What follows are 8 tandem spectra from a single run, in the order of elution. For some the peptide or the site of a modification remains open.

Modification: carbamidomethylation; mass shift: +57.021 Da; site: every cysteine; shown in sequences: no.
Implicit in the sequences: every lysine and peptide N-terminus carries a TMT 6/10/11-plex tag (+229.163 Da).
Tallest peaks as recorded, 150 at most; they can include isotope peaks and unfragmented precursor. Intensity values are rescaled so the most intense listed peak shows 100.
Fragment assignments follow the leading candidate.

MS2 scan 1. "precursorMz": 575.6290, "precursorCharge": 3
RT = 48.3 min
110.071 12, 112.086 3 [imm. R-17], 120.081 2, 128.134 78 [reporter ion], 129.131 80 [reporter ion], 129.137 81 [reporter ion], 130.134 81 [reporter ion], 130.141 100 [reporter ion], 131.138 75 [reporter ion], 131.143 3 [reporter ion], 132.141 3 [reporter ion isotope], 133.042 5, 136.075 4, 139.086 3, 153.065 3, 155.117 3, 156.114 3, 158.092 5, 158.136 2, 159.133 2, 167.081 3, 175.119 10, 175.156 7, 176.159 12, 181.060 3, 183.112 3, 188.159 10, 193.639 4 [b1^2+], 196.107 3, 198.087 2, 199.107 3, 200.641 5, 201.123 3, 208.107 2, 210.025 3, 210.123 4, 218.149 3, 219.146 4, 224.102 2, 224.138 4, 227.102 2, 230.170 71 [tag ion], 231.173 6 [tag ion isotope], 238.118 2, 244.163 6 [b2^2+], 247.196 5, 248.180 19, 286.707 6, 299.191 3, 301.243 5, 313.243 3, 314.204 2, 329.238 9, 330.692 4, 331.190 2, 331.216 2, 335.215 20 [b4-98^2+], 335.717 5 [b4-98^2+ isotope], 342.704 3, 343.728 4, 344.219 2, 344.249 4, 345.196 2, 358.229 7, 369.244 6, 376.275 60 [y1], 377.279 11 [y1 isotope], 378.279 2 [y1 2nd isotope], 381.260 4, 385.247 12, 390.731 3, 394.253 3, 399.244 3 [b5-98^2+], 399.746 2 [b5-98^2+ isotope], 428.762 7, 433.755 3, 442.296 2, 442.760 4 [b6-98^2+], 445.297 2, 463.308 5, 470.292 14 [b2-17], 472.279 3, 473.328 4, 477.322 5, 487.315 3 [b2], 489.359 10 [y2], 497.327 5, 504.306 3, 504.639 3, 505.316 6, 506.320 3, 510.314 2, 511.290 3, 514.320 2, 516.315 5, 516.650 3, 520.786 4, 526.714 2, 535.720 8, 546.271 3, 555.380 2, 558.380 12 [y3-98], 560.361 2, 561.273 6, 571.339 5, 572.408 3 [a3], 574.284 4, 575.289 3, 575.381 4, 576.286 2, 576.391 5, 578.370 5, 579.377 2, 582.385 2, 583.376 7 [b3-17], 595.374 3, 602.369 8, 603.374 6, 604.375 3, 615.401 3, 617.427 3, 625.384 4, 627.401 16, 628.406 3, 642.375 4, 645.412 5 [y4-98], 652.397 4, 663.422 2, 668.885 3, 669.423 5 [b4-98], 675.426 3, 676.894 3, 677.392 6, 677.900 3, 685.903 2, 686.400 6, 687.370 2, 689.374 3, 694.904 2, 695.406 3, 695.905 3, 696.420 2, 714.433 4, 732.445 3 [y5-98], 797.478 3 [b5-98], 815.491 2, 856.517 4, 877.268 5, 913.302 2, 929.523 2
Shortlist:
  RTIS(ph)QSSS(ph)LK [0.80]
  RTIS(ph)QSS(ph)SLK [0.10]
From protein: AF4/FMR2 family member 4 (AFF4, Q9UHB7); Protein's organism: Homo sapiens

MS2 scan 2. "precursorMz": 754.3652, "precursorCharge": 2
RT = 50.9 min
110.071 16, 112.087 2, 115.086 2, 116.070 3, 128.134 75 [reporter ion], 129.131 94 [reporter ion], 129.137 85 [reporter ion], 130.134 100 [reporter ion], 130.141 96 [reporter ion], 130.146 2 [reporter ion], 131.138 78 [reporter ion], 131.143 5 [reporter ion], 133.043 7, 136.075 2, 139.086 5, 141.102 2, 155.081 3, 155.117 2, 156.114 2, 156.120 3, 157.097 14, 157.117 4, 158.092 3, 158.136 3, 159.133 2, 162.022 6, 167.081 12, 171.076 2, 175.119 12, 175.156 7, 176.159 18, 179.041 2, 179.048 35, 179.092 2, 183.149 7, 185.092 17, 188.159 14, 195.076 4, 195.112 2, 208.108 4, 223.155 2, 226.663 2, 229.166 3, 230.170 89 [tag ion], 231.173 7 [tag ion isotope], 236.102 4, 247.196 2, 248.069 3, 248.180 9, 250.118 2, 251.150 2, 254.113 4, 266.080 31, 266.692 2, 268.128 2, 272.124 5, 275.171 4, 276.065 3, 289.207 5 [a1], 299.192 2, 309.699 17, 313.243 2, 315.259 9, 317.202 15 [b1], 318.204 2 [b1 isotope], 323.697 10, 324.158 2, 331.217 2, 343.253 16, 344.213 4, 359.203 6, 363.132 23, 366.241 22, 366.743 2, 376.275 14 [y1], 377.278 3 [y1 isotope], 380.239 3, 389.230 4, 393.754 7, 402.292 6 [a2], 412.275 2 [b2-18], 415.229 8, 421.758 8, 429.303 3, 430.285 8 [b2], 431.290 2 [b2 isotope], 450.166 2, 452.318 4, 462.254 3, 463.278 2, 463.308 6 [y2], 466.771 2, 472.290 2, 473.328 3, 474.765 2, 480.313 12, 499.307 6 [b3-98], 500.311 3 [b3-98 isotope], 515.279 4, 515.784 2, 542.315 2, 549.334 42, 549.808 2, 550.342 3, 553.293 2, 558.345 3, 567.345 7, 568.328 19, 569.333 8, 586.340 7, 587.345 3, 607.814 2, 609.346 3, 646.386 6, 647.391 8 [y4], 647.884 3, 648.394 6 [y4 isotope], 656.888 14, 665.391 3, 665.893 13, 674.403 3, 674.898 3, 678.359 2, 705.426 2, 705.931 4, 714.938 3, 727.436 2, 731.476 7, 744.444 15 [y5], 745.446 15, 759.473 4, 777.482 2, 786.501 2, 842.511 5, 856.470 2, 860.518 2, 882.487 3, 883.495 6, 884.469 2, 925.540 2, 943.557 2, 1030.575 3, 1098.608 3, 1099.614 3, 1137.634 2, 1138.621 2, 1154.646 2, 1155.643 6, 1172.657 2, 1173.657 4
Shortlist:
  SLS(ph)S(ph)PPSSK [0.90]
Bond coverage: 6 of 8; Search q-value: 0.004; From protein: Nuclear factor 1 B-type (NFIB, O00712); Protein's organism: Homo sapiens

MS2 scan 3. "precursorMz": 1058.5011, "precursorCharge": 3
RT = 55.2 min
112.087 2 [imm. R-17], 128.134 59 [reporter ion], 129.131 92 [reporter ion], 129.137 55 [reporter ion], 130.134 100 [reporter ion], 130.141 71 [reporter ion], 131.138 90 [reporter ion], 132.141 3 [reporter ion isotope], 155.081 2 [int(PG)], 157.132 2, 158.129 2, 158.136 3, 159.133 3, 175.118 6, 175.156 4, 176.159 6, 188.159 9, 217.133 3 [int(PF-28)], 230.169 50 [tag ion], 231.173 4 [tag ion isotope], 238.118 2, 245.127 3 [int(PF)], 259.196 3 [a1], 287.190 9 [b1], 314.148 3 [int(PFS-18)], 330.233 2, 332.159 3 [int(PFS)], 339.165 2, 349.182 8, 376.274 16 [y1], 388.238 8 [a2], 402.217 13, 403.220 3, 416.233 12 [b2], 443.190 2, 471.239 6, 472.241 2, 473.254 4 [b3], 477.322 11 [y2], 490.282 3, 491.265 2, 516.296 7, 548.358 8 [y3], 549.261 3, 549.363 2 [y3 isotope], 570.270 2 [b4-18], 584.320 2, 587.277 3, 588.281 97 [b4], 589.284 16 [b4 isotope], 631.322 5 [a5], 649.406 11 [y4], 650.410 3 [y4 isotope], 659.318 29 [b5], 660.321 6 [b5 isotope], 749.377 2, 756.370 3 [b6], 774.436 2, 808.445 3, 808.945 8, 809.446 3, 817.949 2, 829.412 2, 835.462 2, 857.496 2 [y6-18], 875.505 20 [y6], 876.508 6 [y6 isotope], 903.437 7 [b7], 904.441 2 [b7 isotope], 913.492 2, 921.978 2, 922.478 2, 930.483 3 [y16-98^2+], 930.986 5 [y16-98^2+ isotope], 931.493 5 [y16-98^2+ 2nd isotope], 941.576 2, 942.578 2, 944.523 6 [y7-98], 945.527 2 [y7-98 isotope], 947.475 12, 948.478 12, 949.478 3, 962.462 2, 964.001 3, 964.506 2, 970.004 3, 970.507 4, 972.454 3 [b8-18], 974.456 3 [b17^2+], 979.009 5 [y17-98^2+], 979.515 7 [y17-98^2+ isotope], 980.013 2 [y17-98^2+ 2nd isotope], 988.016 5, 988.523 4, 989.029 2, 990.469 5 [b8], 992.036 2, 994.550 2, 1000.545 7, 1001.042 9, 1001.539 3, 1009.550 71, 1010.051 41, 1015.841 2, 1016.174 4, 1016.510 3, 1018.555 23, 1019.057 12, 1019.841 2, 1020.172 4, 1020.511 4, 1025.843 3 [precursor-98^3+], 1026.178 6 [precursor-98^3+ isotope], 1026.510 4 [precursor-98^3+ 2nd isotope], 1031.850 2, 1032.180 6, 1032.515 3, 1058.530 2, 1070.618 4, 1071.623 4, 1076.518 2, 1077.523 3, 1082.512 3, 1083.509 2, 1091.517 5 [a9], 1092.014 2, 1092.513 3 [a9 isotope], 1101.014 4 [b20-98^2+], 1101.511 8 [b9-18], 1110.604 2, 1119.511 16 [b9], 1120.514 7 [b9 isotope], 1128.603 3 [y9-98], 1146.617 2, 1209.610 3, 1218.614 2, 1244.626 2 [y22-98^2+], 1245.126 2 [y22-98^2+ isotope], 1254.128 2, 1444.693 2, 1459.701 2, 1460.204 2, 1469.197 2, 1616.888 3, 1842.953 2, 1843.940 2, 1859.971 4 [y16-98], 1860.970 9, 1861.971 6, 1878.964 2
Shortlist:
  GEGDAPFSEPGTTSTQRPSS(ph)PETATK [0.70]
  GEGDAPFSEPGT(ph)TSTQRPSSPETATK [0.10]
  GEGDAPFSEPGTTS(ph)TQRPSSPETATK [0.05]
  GEGDAPFSEPGTT(ph)STQRPSSPETATK [0.05]
From protein: Serine/arginine repetitive matrix protein 2 (SRRM2, Q9UQ35); Protein's organism: Homo sapiens

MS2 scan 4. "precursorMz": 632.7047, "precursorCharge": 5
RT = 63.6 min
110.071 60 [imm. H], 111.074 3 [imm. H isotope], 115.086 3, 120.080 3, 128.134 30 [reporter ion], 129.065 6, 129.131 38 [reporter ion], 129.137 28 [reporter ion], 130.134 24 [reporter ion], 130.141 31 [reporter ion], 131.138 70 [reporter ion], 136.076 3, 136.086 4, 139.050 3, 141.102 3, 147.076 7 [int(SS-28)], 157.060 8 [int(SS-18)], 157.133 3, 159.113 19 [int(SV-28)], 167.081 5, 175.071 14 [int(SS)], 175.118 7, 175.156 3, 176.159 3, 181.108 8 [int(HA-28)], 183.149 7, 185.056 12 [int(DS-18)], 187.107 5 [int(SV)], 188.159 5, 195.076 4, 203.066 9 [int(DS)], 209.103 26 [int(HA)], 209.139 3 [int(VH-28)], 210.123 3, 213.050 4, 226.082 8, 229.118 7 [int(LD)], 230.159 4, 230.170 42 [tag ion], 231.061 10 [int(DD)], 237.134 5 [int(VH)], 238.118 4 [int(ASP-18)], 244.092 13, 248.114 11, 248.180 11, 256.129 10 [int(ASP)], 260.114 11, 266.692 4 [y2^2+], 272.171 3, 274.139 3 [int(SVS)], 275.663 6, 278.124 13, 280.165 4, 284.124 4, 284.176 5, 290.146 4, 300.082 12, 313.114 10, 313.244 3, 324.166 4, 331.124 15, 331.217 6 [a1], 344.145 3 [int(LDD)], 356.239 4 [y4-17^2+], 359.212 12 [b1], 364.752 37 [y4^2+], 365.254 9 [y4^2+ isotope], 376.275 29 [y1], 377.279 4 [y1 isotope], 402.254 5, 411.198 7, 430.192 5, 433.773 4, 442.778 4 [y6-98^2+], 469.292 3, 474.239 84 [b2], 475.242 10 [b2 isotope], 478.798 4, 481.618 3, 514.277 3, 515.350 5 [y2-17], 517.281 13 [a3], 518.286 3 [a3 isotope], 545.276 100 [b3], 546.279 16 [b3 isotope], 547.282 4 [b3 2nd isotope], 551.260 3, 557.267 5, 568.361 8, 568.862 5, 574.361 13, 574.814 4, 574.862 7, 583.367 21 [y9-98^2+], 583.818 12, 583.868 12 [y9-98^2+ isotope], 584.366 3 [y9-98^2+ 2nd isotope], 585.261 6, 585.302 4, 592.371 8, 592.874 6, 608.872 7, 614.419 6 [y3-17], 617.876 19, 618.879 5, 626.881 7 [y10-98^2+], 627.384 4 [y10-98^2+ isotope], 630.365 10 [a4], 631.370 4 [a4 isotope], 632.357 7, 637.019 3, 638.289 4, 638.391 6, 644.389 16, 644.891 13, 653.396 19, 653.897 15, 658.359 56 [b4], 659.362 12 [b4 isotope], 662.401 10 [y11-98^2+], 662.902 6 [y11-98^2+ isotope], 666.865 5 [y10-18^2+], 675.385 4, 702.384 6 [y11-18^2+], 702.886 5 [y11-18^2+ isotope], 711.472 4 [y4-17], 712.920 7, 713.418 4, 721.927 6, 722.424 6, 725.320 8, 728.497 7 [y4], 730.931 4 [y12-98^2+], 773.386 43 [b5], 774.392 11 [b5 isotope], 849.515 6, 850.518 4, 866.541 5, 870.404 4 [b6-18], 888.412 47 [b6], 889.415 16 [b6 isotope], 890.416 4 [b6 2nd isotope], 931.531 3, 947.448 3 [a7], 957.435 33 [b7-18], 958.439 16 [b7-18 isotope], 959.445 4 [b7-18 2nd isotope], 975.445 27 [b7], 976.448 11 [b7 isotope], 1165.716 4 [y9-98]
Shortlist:
  EDALDDSVSSSS(ph)VHASPLASS(ph)PVRK [0.10]
  EDALDDSVS(ph)SSSVHASPLASS(ph)PVRK [0.10]
  EDALDDSVSSSSVHAS(ph)PLASS(ph)PVRK [0.10]
  EDALDDSVSS(ph)SSVHASPLASS(ph)PVRK [0.10]
  other [0.60]

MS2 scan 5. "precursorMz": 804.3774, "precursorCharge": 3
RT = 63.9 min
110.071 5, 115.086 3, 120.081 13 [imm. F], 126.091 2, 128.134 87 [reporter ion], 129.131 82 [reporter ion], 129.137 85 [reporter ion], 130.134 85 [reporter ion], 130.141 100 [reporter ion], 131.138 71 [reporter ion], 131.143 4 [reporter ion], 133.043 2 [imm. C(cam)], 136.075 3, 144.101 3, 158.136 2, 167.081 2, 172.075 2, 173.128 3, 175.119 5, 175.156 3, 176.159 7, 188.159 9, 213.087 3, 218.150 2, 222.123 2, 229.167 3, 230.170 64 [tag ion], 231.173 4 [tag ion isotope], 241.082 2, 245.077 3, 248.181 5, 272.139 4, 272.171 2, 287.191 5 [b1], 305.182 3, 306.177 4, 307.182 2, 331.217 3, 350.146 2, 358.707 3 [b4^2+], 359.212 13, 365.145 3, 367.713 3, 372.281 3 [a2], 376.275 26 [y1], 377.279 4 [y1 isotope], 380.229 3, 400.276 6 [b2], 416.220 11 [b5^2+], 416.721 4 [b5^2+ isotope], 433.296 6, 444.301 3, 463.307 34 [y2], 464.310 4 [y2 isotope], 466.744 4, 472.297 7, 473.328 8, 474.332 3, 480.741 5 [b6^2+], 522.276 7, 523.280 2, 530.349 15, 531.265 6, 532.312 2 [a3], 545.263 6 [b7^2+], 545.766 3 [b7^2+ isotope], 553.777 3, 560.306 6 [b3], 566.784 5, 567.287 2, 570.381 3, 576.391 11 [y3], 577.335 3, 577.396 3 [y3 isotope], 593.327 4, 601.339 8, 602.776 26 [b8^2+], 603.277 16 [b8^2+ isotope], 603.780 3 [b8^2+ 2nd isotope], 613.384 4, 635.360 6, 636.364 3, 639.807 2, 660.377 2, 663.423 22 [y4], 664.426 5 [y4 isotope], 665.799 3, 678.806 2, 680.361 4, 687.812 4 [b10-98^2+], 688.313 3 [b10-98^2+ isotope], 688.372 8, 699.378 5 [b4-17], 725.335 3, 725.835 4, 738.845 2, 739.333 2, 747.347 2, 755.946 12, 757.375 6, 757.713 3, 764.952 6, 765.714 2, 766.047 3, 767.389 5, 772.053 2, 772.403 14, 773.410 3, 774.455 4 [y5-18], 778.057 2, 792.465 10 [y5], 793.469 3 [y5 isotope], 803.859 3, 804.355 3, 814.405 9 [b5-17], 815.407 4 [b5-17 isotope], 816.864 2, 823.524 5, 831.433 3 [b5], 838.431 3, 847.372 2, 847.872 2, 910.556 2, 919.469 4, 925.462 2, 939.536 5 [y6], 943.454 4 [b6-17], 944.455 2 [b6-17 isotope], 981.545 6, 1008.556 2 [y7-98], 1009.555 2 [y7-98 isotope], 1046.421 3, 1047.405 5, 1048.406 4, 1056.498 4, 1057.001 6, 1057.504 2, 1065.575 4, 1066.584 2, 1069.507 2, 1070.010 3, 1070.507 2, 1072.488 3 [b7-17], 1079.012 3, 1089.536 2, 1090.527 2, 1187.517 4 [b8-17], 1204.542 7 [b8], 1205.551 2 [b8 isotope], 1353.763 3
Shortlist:
  GLCRDEEDTS(ph)FESLSK [0.75]
  GLCRDEEDT(ph)SFESLSK [0.20]
From protein: TRAF family member-associated NF-kappa-B activator (TANK, Q92844); Protein's organism: Homo sapiens

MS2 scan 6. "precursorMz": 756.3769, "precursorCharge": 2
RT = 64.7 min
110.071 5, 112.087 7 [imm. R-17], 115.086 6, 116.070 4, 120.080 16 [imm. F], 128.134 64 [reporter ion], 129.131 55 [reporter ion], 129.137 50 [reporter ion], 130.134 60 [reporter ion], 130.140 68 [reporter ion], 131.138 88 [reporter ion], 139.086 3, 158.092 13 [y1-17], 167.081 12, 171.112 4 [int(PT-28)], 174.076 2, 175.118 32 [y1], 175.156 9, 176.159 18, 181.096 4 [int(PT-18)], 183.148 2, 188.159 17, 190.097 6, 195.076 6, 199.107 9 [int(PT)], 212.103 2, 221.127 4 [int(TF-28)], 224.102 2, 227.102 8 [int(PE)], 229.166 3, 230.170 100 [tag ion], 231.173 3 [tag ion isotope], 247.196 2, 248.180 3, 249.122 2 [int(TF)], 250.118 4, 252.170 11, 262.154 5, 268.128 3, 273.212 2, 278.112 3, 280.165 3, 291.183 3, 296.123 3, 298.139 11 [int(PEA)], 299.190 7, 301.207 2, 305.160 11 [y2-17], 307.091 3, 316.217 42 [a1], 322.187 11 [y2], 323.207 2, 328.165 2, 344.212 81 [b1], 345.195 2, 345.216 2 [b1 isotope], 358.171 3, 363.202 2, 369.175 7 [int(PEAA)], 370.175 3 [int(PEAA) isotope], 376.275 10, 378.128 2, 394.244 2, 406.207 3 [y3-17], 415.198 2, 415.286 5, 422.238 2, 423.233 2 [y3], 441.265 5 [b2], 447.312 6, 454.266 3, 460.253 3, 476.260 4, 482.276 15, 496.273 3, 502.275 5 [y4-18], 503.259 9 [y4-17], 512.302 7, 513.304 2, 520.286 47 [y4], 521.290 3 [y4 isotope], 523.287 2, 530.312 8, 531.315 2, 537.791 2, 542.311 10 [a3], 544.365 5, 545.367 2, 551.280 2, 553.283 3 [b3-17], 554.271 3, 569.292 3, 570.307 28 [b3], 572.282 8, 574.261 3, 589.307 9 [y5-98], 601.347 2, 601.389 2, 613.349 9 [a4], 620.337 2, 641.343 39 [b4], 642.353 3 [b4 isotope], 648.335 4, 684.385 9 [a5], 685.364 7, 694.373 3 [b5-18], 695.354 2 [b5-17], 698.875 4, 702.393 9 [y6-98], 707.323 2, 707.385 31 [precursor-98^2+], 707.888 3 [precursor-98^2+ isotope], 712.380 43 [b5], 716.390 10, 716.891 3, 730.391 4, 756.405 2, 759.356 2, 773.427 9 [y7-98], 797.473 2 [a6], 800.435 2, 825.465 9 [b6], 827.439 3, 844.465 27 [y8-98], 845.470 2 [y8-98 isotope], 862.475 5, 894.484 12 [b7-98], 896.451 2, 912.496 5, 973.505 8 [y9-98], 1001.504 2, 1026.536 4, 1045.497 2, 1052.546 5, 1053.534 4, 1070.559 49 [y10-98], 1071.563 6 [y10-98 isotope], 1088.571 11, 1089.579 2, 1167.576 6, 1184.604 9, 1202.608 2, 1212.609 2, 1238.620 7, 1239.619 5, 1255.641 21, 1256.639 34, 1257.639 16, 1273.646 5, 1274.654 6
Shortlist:
  NPEAALS(ph)PTFR [0.99]
Bond coverage: 10 of 10; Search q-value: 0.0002; From protein: N(6)-adenosine-methyltransferase catalytic subunit METTL3 (METTL3, Q86U44); Protein's organism: Homo sapiens

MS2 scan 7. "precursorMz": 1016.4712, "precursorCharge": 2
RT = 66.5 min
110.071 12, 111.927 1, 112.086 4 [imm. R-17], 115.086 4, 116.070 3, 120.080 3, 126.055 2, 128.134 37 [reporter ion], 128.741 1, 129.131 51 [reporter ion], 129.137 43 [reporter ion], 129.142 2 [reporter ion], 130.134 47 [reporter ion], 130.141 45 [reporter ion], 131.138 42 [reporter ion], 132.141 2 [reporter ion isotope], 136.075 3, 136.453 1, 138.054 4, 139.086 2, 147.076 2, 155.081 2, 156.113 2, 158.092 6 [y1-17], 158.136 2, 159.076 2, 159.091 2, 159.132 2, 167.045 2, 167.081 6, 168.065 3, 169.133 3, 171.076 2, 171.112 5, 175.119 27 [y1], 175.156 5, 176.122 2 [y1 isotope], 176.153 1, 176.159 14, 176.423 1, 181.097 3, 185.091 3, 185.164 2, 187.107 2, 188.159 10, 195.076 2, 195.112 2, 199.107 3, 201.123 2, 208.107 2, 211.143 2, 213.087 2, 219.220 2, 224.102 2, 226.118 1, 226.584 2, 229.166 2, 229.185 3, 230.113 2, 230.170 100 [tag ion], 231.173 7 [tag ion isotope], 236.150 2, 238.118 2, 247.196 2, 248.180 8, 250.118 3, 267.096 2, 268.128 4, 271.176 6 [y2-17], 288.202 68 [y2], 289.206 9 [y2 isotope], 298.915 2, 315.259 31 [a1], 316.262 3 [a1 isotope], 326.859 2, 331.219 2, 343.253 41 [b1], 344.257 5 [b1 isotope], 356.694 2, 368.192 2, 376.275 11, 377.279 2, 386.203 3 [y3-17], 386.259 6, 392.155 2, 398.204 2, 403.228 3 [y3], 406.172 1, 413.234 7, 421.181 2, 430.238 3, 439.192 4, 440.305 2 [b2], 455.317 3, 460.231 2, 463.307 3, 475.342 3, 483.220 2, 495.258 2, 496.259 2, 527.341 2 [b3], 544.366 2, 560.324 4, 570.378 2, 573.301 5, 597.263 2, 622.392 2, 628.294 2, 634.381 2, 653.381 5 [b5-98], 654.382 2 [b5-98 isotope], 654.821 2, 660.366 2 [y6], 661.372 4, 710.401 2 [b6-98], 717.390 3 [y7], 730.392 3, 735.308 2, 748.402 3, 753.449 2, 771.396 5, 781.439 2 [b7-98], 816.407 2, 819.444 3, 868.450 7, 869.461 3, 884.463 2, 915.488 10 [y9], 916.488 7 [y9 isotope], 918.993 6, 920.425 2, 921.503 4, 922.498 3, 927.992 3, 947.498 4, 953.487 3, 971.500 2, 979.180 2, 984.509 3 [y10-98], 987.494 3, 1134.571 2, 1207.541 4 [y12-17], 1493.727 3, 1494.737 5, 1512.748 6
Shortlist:
  LPSGS(ph)GAAS(ph)PTGSAVDIR [0.90]
  LPS(ph)GSGAAS(ph)PTGSAVDIR [0.10]
Bond coverage: 9 of 17; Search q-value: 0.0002; From protein: Neuroblast differentiation-associated protein AHNAK (AHNAK, Q09666); Protein's organism: Homo sapiens

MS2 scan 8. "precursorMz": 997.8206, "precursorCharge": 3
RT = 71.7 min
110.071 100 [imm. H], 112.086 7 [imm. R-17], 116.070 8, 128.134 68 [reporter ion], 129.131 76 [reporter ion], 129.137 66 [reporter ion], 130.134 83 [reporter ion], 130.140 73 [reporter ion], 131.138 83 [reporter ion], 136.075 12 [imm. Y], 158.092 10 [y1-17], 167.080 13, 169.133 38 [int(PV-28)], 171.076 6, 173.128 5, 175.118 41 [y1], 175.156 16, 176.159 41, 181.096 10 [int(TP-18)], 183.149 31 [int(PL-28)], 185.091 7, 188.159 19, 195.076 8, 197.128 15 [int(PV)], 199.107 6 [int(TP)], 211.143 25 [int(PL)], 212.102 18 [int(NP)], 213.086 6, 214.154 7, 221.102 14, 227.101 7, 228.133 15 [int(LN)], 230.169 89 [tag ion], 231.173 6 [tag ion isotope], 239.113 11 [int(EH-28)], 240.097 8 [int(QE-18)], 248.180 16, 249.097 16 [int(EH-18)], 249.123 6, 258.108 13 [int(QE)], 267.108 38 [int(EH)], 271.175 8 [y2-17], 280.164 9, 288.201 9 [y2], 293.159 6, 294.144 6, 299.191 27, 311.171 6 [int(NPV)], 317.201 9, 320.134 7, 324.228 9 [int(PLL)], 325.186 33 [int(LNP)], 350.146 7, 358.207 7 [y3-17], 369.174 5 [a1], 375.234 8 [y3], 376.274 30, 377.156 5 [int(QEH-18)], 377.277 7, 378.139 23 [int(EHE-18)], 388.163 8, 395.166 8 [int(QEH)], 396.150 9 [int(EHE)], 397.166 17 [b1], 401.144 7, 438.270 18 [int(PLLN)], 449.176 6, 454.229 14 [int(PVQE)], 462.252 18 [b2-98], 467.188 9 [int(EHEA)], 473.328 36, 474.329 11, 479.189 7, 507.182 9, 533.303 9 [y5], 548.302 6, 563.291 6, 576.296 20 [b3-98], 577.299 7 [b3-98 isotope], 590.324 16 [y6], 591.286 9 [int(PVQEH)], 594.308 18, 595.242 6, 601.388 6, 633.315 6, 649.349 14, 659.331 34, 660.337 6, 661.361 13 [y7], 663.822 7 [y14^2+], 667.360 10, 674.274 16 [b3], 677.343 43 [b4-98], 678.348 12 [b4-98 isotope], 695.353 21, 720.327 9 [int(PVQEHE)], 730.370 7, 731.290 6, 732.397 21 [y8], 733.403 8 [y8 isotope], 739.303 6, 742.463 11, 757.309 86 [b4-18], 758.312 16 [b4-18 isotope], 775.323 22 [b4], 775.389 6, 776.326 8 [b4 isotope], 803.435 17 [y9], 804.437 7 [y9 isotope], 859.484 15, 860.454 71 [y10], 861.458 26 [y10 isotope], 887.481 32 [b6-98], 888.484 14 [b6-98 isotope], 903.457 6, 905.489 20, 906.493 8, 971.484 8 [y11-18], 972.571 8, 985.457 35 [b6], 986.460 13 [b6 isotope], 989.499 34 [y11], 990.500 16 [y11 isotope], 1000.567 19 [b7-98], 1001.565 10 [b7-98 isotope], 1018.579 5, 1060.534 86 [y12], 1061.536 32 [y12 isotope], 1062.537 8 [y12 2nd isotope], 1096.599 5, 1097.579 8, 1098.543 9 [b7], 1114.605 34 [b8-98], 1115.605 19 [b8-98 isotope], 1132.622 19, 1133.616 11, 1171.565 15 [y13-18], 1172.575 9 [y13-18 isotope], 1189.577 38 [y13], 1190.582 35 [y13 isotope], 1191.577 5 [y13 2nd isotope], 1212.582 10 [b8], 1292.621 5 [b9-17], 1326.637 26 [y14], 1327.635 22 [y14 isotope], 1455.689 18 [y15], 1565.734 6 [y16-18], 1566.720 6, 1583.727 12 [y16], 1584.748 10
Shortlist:
  S(ph)YNTPLLNPVQEHEAEGAAAGGTSIR [0.95]
Bond coverage: 21 of 25; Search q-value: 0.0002; From protein: Proline-rich protein 5 (PRR5, P85299); Protein's organism: Homo sapiens

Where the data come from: The sample was prepared from Homo sapiens. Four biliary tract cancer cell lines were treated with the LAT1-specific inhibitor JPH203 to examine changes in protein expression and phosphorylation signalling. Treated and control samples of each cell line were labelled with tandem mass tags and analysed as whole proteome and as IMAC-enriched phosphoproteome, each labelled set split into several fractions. Conditions of this sample: strain: KKU-100; material: biliary tract cancer cells; extract: IMAC phosphopeptide enrichment. Protein cleavage by trypsin. Source instrument: Q Exactive.